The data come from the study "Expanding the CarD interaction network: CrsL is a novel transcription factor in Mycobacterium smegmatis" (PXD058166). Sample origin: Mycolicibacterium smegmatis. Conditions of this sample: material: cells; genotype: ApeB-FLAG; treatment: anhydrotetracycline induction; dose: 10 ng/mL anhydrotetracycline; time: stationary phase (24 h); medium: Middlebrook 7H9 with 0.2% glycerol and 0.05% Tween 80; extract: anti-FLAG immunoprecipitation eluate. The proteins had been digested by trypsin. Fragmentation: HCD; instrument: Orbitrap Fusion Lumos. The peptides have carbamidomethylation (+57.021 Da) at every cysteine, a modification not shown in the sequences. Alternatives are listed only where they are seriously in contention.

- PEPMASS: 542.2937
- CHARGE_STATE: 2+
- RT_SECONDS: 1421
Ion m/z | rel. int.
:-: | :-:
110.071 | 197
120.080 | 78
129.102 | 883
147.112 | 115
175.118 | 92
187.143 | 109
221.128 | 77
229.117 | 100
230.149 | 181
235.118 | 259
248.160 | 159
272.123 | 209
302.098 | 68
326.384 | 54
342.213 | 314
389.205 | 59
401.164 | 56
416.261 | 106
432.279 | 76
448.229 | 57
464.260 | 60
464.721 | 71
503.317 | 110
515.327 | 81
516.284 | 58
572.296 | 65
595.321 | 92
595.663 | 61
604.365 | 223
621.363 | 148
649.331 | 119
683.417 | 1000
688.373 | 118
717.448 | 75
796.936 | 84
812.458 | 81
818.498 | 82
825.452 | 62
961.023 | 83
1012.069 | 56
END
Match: GDVEPAVAVAR
Est. probability: 0.99
Mods: none
Molecular formula: C46H78N14O16
Share of listed intensity explained: 32%
Bond coverage: 5 of 10
Measured neutral mass: 1082.573 Da
Order taken from the database: G1-V3, P5-A6, A8-A10
Assigned peaks: {"y1": 175.118, "y4": 416.261, "y5": 515.327, "y7": 683.417, "y7(2+)": 342.213, "y8": 812.458, "b3": 272.123, "b4": 401.164}
Probably co-isolated: TKPHVNIGTIGHVDHGKTTLTAAITK/5 at m/z 542.91, with y1 147.112, b2 230.149, y2 248.160, y4 432.279, b4 464.260, y5 503.317, y6 604.365, y7 717.448, y8 818.498